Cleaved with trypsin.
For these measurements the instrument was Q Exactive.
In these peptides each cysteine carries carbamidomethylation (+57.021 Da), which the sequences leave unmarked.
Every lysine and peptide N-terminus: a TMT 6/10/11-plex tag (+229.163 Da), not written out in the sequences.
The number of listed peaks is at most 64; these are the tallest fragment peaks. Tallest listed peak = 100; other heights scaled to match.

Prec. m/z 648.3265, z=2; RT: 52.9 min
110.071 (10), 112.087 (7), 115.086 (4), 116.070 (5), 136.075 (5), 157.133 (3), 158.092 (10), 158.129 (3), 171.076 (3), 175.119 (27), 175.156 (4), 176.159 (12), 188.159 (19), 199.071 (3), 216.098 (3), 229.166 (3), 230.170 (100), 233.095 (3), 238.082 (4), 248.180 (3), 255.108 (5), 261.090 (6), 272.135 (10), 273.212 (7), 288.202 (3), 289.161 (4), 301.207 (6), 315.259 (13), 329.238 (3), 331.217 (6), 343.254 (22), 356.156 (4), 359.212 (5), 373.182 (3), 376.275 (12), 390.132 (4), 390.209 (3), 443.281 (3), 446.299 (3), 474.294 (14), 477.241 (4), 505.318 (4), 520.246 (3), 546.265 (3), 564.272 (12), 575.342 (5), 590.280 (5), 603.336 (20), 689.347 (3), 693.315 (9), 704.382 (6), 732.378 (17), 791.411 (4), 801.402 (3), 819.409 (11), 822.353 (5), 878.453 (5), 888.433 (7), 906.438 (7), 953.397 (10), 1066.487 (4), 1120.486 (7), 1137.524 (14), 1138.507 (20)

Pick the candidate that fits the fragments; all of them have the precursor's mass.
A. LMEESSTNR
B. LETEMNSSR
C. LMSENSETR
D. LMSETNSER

A = LMEESSTNR. Matches among the b and y ions: 14 for A, 3 for B, 5 for C and 6 for D.

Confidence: 0.99
Peak assignments:
  112.09 imm. R-NH3
  158.09 y1-NH3
  175.12 y1
  230.17 whole tag
  272.14 y2-NH3
  289.16 y2
  315.26 a1
  343.25 b1
  373.18 y3-NH3
  390.13 int(MEE)
  390.21 y3
  446.30 a2
  474.29 b2
  477.24 y4
  546.27 y5-H2O
  564.27 y5
  575.34 a3
  603.34 b3
  693.32 y6
  704.38 a4
  732.38 b4
  791.41 a5
  801.40 b5-H2O
  819.41 b5
  822.35 y7
  878.45 a6
  888.43 b6-H2O
  906.44 b6
  953.40 y8